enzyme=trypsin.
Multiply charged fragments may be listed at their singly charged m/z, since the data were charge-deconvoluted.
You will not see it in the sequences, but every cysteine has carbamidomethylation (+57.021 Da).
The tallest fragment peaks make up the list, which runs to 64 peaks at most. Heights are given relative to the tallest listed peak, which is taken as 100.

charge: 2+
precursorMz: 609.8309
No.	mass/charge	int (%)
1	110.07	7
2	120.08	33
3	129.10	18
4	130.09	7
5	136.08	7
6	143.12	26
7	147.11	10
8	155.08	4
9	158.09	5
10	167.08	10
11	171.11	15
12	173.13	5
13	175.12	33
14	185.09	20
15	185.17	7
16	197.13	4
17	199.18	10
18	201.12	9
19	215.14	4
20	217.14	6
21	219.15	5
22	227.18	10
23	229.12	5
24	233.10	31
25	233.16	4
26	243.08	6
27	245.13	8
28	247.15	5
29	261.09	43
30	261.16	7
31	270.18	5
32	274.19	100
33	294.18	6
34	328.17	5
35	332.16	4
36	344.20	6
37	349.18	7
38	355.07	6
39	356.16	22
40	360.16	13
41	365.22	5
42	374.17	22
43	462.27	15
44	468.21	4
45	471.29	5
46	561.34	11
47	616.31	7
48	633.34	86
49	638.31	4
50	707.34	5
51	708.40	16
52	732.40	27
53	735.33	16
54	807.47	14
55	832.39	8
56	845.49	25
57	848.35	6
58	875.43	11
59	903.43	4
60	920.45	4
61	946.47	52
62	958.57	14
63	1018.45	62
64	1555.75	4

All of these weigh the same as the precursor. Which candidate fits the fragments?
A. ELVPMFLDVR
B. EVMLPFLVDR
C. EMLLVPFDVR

EMLLVPFDVR, candidate C.

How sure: firm
Peaks accounted for:
175.12,y1
274.19,y2
633.34,y5
732.40,y6
845.49,y7
958.57,y8
261.09,b2
374.17,b3
158.09,y1-17
616.31,y5-17
243.08,b2-18
356.16,b3-18
233.10,a2
197.13,int VP
199.18,int LL-28
217.14,int PF-28
227.18,int LL
245.13,int PF
344.20,int VPF
360.16,int PFD
120.08,immonium F